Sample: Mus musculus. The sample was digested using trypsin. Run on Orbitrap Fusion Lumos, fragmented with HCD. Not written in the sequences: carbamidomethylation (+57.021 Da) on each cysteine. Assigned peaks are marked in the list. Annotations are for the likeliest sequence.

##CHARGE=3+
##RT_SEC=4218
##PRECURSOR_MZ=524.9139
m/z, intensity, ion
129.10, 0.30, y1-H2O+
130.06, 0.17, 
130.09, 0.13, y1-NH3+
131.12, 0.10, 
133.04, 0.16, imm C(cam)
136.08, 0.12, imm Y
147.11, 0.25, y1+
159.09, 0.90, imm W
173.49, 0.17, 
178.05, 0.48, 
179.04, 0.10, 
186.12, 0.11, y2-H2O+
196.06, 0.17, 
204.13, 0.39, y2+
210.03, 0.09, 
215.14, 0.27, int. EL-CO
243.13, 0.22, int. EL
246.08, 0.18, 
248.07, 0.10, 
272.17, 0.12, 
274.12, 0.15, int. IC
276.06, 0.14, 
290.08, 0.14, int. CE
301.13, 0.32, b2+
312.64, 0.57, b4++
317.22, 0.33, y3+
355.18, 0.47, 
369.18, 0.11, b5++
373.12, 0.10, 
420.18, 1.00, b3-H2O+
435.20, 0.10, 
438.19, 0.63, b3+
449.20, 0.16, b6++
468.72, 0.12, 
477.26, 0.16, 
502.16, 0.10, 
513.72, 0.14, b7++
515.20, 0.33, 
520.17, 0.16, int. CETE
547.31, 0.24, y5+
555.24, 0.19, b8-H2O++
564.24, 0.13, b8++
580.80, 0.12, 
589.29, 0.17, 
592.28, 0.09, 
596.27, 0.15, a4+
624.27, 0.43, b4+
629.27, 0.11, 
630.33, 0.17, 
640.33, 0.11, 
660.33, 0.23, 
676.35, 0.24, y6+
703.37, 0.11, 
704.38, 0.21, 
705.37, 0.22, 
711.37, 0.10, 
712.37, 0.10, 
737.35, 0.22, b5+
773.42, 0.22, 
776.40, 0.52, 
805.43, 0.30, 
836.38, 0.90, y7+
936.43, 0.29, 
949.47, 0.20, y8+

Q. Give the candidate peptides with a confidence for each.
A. {"HYHWICETELGK": 0.99}

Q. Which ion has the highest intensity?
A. m/z 420.18 corresponds to b3-H2O+, i.e. the first 3 residues (HYH), charge 1+ after loss of water.

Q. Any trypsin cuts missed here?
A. There are none.

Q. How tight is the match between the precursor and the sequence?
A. The theoretical value, m/z 524.9136, yields a relative error of +0.5 ppm.

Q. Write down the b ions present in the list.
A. b2, b3, b4, b5, b6, b7 and b8.